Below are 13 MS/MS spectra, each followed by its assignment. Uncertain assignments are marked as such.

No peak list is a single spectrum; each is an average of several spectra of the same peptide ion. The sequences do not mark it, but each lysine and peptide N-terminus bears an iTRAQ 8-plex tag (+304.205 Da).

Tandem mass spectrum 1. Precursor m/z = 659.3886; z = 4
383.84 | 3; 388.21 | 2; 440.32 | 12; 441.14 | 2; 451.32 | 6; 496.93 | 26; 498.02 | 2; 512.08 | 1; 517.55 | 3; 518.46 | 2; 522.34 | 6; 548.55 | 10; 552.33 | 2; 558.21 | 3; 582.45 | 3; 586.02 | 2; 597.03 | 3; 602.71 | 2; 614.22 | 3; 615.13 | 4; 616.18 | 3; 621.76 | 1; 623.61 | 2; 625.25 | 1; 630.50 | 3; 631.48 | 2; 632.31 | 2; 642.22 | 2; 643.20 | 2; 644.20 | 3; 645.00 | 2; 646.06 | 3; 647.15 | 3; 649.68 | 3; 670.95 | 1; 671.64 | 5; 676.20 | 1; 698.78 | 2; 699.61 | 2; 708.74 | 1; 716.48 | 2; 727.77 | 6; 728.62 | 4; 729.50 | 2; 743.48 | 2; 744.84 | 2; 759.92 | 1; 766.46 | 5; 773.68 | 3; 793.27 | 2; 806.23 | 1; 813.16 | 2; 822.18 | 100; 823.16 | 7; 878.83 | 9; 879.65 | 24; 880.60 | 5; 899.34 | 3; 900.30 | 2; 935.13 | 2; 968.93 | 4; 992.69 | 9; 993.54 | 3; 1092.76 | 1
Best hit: YNIALLPGDGIGPEVISVAK
Assignment confidence: very strong
Mods: only the fixed ones | Elemental formula: C107[13C]14H200N28[15N]2O34 | Cleavages seen: 7 of 19
Ion assignments: a1 or b5²⁺ (440.32), y1 (451.32), b6²⁺ (496.93), y2 (522.34), b2 (582.45), b4 (766.46), y13²⁺ (773.68), y14²⁺ (822.18), y15²⁺ (878.83), b5 (879.65), b5 isotope (880.60), y16²⁺ (935.13), b6 (992.69), b6 isotope (993.54)

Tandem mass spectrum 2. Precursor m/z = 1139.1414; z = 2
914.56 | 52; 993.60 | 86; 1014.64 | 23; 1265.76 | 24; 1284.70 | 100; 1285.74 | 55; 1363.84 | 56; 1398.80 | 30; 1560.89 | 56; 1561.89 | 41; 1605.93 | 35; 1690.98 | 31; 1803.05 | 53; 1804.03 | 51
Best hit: AVLEYLAAEVLELAGNAAR
Assignment confidence: strong
Mods: only the fixed ones | Elemental formula: C95[13C]7H169N26[15N]O31 | Cleavages seen: 5 of 18
Ion assignments: y9 (914.56), b6 (993.60), y13 (1284.70), y13 isotope (1285.74), b10 (1363.84), y15 (1560.89), y15 isotope (1561.89), b12 (1605.93), y17 (1803.05), y17 isotope (1804.03)

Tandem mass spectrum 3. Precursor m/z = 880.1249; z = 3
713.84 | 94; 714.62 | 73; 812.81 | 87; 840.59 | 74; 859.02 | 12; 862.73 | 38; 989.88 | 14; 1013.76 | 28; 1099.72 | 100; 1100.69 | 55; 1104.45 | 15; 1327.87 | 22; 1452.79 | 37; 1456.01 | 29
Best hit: MAAQDQPHENLIFPEEVLPR
Assignment confidence: weak
Ion assignments: b10²⁺ (713.84), b15²⁺ (1013.76), y9 (1099.72), y9 isotope (1100.69), y12 (1456.01)

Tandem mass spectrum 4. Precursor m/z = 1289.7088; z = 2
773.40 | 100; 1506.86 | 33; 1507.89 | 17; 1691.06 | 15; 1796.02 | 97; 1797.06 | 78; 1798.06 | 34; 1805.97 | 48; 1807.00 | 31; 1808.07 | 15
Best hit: SVYEPLQ(deam)TGLIAIDSMIPIGR
Assignment confidence: weak
Ion assignments: y7 (773.40), b11 (1506.86), b11 isotope (1507.89), b13 (1691.06), y17 (1796.02), y17 isotope (1797.06), b14 (1805.97), b14 isotope (1807.00)

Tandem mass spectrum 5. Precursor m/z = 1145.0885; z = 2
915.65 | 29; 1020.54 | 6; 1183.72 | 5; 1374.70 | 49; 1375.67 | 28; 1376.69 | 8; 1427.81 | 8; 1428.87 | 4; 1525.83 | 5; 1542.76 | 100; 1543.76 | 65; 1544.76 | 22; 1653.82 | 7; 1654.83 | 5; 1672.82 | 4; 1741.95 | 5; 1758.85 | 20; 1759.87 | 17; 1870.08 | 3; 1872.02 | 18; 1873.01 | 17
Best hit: LLSEPAPGISASPSEENMR
Assignment confidence: strong
Mods: only the fixed ones | Elemental formula: C90[13C]7H161N26[15N]O34S | Cleavages seen: 6 of 18
Ion assignments: b6 (915.65), y9 (1020.54), y13 (1374.70), y13 isotope (1375.67), y15-NH3 (1525.83), y15 (1542.76), y15 isotope (1543.76), y16-H2O (1653.82), y17-NH3 (1741.95), y17 (1758.85), y17 isotope (1759.87), b16 (1870.08), y18 (1872.02), y18 isotope (1873.01)

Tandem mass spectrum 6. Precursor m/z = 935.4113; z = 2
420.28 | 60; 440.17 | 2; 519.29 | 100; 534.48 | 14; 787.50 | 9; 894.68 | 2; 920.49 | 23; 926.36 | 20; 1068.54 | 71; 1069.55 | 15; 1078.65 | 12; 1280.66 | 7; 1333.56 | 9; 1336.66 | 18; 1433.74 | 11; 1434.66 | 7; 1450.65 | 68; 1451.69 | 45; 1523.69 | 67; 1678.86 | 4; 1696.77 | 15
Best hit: DNGPDFGAASDGDGDR
Assignment confidence: strong
Mods: only the fixed ones | Elemental formula: C68[13C]7H112N23[15N]O32 | Cleavages seen: 6 of 15
Ion assignments: b1 (420.28), y5 (519.29), b2 or y11²⁺ (534.48), y10 (920.49), prec-H2O²⁺ (926.36), b8 (1078.65), b11-H2O (1333.56), y14 (1336.66), y15-NH3 (1433.74), y15-NH3 isotope (1434.66), y15 (1450.65), y15 isotope (1451.69), b13 (1523.69), b15-NH3 (1678.86)

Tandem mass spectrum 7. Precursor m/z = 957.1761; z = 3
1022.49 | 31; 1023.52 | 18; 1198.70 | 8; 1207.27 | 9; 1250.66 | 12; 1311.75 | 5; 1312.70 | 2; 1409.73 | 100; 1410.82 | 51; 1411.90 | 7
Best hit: YAAISQDSGLVPIVEPEILLDGEH
Assignment confidence: weak
Ion assignments: y9 (1022.49), y9 isotope (1023.52), b20²⁺ (1207.27), y11 (1250.66), b11 (1409.73), b11 isotope (1410.82)

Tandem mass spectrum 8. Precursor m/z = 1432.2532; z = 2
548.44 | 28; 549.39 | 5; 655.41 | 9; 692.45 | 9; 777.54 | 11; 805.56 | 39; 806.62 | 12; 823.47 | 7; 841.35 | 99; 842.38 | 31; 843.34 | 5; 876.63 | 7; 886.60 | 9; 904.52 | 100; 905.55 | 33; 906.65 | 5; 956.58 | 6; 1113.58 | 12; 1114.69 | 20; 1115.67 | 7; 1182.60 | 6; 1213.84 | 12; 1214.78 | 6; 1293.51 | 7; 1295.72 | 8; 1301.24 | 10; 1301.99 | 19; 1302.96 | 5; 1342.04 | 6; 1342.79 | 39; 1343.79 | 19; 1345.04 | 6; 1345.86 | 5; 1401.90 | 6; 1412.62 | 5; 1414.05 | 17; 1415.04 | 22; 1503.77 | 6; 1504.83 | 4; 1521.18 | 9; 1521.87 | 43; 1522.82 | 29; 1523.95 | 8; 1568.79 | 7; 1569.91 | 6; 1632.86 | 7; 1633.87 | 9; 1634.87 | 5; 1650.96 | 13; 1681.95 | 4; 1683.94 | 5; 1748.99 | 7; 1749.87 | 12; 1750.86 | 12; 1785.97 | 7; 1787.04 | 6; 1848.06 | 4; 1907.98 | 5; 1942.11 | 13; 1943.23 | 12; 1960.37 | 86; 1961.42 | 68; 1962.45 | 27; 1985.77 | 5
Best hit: QDSGLVPIVEPEILLDGEHDIDR
Assignment confidence: very strong
Mods: only the fixed ones | Elemental formula: C118[13C]7H203N32[15N]O43 | Cleavages seen: 12 of 22
Ion assignments: b2 (548.44), b2 isotope (549.39), y5 (655.41), b4 (692.45), a5 (777.54), b5 (805.56), b5 isotope (806.62), y7-H2O (823.47), y7 (841.35), y7 isotope (842.38), a6 (876.63), b6-H2O (886.60), b6 (904.52), b6 isotope (905.55), y8 (956.58), b8 (1114.69), b8 isotope (1115.67), y10 (1182.60), b9 (1213.84), b9 isotope (1214.78), y11 (1295.72), b10 (1342.79), b10 isotope (1343.79), y13-H2O (1503.77), y13 (1521.87), y13 isotope (1522.82), b12 (1568.79), b12 isotope (1569.91), y14-H2O (1632.86), y14-NH3 (1633.87), y14-NH3 isotope (1634.87), y14 (1650.96), b13 (1681.95), y15 (1749.87), y15 isotope (1750.86), b15 (1907.98), y17-H2O (1942.11), y17-H2O isotope (1943.23), y17 (1960.37), y17 isotope (1961.42)

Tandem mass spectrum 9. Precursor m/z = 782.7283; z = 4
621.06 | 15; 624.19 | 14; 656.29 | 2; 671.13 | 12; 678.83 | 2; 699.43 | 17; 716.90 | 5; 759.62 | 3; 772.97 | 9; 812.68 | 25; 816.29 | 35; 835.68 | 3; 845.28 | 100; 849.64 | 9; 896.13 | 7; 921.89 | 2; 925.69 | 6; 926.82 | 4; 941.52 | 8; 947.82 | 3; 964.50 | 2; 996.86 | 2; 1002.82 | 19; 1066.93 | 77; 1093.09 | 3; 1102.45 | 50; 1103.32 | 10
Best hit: APLLIIAEDVTGEALATLVVNKLR
Assignment confidence: strong
Mods: only the fixed ones | Elemental formula: C128[13C]14H247N35[15N]2O40 | Cleavages seen: 8 of 23
Ion assignments: b9²⁺ (621.06), y8²⁺ or y15-H2O³⁺ (624.19), b4 (699.43), y19³⁺ (772.97), b5 (812.68), y12²⁺ (816.29), y13-H2O²⁺ (835.68), b14²⁺ (849.64), b6 (925.69), b6 isotope (926.82), b16²⁺ (941.52), b7 (996.86), y17²⁺ (1066.93), y18²⁺ (1102.45)

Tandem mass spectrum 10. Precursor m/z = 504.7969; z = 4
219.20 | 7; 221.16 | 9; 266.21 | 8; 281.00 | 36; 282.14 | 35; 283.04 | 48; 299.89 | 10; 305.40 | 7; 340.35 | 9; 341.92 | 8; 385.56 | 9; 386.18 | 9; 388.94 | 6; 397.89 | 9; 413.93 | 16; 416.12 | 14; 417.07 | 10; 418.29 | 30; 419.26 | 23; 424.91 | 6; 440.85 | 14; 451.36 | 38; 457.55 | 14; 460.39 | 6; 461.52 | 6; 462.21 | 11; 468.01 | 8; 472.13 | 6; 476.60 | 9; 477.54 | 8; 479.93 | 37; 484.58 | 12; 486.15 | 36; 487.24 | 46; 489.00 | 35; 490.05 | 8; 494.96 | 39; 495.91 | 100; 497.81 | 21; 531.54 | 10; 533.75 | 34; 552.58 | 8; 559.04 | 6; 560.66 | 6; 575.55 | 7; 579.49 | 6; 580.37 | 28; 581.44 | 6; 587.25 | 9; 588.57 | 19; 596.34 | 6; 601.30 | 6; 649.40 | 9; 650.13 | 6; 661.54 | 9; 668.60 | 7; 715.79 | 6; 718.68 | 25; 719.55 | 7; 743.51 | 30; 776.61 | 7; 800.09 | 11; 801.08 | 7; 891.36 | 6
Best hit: ILGMGDVLSFVEK
Assignment confidence: very strong
Mods: only the fixed ones | Elemental formula: C78[13C]14H154N20[15N]2O25S | Cleavages seen: 12 of 12
Ion assignments: y3²⁺ (340.35), y4²⁺ (413.93), b1 (418.29), y1 (451.36), y5²⁺ (457.55), b7²⁺ (495.91), b2 (531.54), b8²⁺ (552.58), y2 (580.37), y2 isotope (581.44), b3 (588.57), y9²⁺ (649.40), y3-H2O (661.54), y11²⁺ (743.51), b5 (776.61), y12²⁺ (800.09), b6 (891.36)

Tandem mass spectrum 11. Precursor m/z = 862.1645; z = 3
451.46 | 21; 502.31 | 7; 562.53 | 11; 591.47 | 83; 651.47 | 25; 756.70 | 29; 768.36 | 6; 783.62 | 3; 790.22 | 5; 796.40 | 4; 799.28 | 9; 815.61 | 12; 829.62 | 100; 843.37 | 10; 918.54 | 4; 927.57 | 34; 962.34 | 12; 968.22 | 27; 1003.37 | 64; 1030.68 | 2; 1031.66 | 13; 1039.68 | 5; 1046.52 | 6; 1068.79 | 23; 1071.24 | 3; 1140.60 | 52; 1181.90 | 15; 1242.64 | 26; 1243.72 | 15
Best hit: FKFPVDSVELYAEK
Assignment confidence: strong
Mods: only the fixed ones | Elemental formula: C101[13C]21H190N25[15N]3O32 | Cleavages seen: 6 of 13
Ion assignments: y1 (451.46), y3 (651.47), y11-H2O²⁺ (768.36), y4-H2O (796.40), b9²⁺ (829.62), y5 (927.57), b12²⁺ (1003.37), b3 (1031.66), y6-NH3 (1039.68), y8 (1242.64), y8 isotope (1243.72)

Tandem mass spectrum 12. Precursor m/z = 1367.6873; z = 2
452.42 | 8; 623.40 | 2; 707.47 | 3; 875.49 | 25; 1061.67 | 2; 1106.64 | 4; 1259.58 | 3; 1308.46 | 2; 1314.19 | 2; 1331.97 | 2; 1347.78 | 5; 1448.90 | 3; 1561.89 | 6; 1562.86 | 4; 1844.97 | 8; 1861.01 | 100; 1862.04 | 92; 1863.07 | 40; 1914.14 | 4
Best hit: FLGHNGEINTIQGN(deam)LNWMQSR
Assignment confidence: weak
Other contenders: FLGHNGEINTIQGNLN(deam)WMQSR, very weak; FLGHN(deam)GEINTIQGNLNWMQSR, very weak; FLGHNGEINTIQ(deam)GNLNWMQSR, very weak
The site of the modification is ambiguous.
Ion assignments for the first candidate: b1 (452.42), y5 (707.47), y9 (1106.64), y11 (1347.78), y12 (1448.90), y16-NH3 (1844.97), y16 (1862.04), y16 isotope (1863.07), b15 (1914.14)

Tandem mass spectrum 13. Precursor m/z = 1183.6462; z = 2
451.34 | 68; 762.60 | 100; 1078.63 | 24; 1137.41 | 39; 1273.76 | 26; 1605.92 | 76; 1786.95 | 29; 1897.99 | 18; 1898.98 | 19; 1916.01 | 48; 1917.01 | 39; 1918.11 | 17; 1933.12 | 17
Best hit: EFATQYEVQGFPTIK
Assignment confidence: weak
Ion assignments: y1 (451.34), y4 (762.60), b14-H2O (1897.99), b14 (1916.01), b14 isotope (1917.01), y14 (1933.12)

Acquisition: Species of origin: Arabidopsis thaliana. The fragments were produced by CID. MS2 resolution: low (0.5 m/z tolerance).